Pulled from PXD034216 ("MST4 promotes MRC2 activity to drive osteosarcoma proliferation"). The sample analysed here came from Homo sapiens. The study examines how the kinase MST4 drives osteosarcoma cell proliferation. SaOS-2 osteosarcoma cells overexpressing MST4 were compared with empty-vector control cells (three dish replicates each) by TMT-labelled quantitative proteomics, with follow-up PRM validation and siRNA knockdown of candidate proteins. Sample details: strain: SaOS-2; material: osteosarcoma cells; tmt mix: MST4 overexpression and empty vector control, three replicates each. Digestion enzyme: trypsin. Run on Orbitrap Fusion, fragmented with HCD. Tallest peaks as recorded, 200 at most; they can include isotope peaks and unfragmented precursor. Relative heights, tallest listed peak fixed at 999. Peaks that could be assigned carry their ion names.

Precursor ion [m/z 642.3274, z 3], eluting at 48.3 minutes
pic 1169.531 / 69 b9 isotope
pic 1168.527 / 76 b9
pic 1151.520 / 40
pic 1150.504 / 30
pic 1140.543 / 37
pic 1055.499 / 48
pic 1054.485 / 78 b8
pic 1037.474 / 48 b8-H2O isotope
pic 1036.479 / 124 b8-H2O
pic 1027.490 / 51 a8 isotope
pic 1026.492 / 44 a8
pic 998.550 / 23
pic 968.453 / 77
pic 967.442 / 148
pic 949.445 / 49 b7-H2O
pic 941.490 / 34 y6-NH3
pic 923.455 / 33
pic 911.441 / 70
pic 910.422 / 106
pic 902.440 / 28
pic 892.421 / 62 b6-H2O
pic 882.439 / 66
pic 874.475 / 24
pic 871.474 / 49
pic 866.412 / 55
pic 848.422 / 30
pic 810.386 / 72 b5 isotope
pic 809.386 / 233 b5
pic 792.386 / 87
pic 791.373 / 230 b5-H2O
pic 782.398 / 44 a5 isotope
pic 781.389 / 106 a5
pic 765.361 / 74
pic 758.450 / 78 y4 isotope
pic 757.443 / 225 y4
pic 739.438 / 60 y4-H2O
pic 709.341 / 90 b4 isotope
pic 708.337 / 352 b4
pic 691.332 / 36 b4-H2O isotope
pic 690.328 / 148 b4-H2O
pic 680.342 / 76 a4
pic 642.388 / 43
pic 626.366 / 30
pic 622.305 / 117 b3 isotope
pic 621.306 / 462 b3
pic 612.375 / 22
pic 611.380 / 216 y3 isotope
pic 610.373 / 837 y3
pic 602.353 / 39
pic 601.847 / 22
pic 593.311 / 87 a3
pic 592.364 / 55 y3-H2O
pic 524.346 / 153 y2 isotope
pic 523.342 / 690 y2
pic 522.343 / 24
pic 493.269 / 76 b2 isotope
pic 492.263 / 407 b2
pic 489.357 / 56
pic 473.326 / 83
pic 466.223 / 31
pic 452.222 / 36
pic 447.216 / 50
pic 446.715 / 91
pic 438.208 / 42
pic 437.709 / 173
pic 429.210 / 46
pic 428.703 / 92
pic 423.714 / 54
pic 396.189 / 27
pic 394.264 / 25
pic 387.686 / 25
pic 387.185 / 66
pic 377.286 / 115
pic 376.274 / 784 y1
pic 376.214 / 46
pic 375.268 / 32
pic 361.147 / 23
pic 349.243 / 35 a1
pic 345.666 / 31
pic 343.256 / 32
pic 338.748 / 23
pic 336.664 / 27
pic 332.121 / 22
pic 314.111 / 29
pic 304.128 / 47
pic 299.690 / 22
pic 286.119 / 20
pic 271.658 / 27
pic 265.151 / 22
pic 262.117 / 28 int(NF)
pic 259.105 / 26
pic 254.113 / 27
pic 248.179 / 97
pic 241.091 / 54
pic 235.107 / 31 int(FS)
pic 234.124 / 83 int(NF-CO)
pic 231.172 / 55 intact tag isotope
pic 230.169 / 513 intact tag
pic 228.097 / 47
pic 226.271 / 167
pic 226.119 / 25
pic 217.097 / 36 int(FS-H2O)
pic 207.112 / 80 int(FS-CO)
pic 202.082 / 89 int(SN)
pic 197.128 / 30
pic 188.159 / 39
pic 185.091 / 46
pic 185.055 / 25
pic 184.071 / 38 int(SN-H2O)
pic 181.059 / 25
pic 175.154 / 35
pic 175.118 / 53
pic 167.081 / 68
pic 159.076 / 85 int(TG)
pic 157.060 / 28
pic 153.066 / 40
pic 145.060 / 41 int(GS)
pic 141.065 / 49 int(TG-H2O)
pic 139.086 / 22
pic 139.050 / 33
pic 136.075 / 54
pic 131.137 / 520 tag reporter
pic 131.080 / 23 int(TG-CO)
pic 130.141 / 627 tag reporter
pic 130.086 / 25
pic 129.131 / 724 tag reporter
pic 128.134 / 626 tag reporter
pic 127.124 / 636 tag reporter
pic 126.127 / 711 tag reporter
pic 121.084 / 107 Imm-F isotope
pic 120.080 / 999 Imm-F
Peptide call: [+229.1629]-FDESTTGSNFSFK[+229.1629]
How sure: 99%
Alternative assignments: n/a
Mods: a TMT 6/10/11-plex tag on the N-terminus and a TMT 6/10/11-plex tag on K13
Formula: C81[13C]8H131N17[15N]2O28
Error: -0.8 ppm
Intensity explained: 78%
Bond coverage: 9 of 12
Precursor neutral mass: 1923.960 Da
Stretches of unproven order: F1-D2, T6-S8